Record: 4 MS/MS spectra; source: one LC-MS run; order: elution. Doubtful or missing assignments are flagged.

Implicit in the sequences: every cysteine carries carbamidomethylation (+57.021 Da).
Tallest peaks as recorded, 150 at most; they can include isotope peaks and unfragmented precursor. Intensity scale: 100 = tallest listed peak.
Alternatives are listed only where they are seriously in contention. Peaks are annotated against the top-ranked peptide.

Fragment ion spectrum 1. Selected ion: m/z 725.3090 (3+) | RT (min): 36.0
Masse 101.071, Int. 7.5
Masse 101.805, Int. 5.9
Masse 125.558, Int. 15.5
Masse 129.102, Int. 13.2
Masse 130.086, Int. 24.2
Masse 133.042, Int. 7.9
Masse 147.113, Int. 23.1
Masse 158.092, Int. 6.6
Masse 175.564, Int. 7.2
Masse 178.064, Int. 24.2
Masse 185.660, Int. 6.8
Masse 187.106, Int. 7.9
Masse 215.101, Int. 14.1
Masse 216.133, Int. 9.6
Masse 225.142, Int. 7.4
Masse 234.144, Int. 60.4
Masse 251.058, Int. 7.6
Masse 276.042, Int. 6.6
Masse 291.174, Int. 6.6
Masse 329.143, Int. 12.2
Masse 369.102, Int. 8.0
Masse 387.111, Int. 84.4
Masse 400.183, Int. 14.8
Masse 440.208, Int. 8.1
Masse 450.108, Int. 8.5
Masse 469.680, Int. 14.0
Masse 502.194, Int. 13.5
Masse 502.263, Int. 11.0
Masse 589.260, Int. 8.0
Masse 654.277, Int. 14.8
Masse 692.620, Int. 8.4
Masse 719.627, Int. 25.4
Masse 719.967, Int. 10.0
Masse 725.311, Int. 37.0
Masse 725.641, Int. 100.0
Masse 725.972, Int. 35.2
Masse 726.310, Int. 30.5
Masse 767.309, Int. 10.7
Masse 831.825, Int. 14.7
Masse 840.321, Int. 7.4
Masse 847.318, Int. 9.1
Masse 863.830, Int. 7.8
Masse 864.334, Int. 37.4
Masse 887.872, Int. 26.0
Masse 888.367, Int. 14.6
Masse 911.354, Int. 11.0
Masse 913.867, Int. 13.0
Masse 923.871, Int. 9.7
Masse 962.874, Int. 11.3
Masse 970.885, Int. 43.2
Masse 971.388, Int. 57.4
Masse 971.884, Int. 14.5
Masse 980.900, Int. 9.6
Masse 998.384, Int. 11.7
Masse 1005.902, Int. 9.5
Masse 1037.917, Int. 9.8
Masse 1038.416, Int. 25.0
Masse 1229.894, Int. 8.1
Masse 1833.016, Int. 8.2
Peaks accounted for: 147.113 (y(1)); 234.144 (y(2)); 387.111 (y(3)); 767.309 (y(14) 2+); 887.872 (y(16) 2+); 1037.917 (y(19) 2+); 215.101 (b(2)); 329.143 (b(3)); 400.183 (b(4)); 129.102 (y(1)-H2O); 130.086 (y(1)-NH3); 216.133 (y(2)-H2O); 369.102 (y(3)-H2O); 971.388 (y(18)-H2O 2+); 187.106 (a(2)); 719.627 (p-NH3 3+); 725.311 (p 3+); 101.071 (imm(Q)); 719.967 (p-NH3 3+ M+1); 888.367 (y(16) 2+ M+1); 971.884 (y(18)-H2O 2+ M+1)
Putative peptide: VDNALQSGNSQESVTEQDSK and a calcium ion in place of two protons (+37.947 Da), position not fixed by the fragments, probability 40%

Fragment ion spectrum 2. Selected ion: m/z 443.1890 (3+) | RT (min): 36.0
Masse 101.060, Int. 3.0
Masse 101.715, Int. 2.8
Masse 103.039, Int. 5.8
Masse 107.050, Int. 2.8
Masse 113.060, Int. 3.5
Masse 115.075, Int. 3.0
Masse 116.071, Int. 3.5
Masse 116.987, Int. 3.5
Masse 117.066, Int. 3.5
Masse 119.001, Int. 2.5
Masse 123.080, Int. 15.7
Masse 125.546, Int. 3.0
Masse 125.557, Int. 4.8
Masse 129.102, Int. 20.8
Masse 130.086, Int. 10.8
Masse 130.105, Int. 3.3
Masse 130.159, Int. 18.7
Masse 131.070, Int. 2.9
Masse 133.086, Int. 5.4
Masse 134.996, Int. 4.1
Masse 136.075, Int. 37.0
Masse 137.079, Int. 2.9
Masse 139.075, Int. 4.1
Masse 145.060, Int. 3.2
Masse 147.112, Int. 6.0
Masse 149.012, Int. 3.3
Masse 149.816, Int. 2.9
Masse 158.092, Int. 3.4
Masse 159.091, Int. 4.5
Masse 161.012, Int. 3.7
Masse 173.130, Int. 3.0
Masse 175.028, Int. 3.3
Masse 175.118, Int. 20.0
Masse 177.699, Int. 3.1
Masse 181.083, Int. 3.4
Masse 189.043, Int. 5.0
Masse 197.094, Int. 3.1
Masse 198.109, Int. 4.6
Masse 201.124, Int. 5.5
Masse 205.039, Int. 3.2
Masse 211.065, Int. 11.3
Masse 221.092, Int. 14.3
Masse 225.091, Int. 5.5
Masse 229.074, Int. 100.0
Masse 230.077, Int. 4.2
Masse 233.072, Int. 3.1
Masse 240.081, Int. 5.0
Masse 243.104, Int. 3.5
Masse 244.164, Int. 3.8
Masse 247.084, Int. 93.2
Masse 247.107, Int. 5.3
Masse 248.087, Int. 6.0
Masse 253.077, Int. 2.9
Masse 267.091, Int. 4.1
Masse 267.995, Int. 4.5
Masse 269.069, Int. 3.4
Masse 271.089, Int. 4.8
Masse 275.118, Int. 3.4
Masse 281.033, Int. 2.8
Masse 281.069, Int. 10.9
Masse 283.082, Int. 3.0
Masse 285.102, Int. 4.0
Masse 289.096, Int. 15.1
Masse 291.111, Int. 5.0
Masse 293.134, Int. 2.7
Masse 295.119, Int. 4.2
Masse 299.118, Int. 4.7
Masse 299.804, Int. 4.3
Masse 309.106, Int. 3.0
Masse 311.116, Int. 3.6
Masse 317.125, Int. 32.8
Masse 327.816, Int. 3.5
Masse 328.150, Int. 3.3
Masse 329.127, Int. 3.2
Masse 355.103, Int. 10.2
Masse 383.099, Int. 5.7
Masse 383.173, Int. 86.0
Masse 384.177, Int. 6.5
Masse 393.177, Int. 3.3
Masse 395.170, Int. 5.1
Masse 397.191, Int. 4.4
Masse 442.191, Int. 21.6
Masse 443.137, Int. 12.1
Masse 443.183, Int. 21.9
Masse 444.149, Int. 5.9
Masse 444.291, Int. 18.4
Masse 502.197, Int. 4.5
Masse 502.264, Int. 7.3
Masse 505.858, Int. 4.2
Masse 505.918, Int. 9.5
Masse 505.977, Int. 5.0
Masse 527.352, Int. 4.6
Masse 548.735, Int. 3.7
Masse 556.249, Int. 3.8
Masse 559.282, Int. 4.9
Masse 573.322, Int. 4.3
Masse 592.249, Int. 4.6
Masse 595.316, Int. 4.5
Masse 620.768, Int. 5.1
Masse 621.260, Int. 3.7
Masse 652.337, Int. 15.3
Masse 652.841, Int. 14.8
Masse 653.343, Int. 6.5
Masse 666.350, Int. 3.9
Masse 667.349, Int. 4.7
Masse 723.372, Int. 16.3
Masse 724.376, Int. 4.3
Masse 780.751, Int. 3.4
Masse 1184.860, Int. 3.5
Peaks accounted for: -
Putative peptide: unknown

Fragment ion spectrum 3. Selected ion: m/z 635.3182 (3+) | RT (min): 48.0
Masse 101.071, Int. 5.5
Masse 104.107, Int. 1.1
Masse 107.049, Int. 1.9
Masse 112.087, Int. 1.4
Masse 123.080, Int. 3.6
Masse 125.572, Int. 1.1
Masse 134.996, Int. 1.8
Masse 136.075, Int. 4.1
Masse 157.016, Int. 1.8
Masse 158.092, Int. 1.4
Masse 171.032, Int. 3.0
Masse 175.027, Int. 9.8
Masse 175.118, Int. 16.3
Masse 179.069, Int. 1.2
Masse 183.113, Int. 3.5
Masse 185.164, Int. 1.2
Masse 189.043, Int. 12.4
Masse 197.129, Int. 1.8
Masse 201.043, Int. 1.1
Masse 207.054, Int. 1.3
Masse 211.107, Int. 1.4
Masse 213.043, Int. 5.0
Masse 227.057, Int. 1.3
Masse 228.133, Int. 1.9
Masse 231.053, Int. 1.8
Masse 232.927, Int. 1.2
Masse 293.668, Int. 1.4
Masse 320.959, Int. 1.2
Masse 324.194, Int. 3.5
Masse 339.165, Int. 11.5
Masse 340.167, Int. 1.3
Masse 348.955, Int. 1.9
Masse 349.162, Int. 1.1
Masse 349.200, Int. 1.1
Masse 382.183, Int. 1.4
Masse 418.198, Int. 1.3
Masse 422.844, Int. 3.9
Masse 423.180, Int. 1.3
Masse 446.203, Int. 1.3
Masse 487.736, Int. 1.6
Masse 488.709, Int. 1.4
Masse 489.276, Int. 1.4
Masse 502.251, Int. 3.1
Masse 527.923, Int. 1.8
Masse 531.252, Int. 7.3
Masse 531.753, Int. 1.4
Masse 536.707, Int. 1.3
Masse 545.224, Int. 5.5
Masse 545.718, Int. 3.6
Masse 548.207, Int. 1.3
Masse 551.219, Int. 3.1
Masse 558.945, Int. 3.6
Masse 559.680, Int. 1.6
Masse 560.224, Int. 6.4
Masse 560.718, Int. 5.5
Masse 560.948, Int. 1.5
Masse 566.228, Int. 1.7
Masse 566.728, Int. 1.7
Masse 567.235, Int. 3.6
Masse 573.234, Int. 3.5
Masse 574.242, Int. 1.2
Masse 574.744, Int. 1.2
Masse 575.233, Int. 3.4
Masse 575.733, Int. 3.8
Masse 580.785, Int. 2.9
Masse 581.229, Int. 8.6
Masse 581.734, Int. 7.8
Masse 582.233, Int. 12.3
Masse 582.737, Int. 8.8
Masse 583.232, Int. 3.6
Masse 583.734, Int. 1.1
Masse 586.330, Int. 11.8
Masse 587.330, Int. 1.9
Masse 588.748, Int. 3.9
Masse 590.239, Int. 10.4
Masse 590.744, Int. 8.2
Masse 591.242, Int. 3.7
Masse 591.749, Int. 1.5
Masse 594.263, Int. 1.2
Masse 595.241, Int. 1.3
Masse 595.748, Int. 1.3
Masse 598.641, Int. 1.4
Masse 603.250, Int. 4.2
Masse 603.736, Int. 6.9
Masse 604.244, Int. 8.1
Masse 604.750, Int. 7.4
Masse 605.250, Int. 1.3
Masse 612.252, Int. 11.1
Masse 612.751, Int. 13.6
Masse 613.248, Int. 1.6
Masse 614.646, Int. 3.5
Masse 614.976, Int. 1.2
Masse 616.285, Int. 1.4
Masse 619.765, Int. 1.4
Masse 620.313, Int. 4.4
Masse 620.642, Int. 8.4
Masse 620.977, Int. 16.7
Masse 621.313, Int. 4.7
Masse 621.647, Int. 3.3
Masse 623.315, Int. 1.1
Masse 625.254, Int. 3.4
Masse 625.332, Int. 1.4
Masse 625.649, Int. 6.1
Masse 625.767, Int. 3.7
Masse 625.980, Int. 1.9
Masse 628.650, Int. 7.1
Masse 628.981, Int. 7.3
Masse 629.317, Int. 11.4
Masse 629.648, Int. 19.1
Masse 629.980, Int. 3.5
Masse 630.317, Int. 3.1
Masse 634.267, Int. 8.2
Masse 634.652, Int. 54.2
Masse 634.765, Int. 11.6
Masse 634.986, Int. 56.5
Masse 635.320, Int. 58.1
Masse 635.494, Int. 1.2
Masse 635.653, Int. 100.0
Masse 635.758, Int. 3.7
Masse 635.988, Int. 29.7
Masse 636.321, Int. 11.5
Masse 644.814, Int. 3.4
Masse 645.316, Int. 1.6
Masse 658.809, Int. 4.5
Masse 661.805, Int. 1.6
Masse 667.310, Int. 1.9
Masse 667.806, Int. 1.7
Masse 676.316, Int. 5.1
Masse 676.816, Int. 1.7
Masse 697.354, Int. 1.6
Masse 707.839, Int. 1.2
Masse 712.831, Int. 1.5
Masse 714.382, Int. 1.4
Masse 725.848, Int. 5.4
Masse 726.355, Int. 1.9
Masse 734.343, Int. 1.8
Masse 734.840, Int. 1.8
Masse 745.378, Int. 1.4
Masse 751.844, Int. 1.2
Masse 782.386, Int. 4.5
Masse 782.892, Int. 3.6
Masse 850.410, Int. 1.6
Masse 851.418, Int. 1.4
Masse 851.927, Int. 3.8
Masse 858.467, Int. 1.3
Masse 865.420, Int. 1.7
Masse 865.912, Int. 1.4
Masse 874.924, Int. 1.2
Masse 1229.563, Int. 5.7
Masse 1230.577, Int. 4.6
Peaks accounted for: -
Putative peptide: unknown

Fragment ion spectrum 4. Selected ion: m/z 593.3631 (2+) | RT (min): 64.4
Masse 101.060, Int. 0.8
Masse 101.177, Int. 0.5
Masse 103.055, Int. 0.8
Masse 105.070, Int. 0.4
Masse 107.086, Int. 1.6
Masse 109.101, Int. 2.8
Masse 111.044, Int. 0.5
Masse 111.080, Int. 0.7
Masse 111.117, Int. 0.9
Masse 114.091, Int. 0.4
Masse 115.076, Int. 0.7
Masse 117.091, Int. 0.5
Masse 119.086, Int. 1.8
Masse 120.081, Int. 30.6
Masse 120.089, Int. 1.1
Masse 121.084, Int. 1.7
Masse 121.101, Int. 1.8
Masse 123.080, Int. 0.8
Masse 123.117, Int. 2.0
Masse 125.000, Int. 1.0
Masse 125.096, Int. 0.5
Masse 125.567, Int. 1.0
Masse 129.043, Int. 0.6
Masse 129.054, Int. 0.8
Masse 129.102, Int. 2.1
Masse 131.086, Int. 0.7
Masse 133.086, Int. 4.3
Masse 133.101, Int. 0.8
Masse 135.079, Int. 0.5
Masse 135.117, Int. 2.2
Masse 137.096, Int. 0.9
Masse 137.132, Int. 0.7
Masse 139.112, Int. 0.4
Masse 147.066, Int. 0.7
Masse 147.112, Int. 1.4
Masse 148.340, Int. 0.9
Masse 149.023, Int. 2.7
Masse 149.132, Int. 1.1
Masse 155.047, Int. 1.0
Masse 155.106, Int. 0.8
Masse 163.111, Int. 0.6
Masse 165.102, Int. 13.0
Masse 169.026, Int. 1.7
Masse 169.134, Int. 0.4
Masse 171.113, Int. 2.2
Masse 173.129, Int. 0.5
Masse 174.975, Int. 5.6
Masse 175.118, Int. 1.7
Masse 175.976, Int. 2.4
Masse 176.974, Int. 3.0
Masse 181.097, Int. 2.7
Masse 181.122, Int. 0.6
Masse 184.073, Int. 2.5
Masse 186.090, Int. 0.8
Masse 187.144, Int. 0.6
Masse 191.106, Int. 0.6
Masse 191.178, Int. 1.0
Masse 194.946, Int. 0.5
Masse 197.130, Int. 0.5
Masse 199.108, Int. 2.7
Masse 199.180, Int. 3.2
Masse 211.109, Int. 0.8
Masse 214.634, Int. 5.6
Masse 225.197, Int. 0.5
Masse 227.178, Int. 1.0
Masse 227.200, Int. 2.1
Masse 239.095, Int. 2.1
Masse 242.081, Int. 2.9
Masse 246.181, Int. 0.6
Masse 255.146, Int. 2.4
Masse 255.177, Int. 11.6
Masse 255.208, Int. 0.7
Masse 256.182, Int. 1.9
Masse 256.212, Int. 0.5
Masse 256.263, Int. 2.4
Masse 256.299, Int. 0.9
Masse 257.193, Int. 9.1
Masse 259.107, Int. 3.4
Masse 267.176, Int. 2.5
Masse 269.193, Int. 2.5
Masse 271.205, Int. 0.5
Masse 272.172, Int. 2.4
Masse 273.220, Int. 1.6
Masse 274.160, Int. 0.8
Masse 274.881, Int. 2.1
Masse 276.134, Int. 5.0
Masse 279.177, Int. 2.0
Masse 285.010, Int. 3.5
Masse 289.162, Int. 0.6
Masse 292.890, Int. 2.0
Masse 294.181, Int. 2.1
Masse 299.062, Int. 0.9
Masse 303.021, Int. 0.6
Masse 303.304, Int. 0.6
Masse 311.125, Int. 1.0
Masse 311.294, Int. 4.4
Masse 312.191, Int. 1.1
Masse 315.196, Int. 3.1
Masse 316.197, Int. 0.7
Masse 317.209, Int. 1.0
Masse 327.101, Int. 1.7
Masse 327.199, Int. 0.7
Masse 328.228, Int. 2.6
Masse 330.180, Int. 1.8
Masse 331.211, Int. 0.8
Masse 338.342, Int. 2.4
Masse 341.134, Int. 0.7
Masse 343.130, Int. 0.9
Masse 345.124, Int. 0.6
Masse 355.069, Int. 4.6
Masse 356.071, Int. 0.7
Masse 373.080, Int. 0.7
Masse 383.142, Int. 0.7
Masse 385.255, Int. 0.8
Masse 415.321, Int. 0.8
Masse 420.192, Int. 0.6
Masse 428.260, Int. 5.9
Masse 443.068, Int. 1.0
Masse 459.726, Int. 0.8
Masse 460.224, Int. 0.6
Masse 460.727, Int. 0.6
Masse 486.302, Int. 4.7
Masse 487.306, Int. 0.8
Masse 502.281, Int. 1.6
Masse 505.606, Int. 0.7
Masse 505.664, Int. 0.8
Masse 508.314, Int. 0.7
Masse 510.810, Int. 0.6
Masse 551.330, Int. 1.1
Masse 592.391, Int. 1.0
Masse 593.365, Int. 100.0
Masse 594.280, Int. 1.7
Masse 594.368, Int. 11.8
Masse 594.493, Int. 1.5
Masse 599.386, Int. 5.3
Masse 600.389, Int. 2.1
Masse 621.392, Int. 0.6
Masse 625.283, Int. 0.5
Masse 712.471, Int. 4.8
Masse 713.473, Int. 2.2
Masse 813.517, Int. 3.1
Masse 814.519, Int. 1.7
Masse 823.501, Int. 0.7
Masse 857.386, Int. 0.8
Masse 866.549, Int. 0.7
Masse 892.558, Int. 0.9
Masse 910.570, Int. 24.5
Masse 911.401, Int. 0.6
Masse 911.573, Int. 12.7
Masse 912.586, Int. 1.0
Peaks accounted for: -
Putative peptide: unassigned

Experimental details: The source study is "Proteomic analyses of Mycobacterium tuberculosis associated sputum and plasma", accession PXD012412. Species in the dataset: Mycobacterium tuberculosis and Homo sapiens. The sample: material: blood plasma; extract: FASP tryptic digest. Protease: trypsin. Spectra were acquired by HCD fragmentation; the instrument was Q Exactive.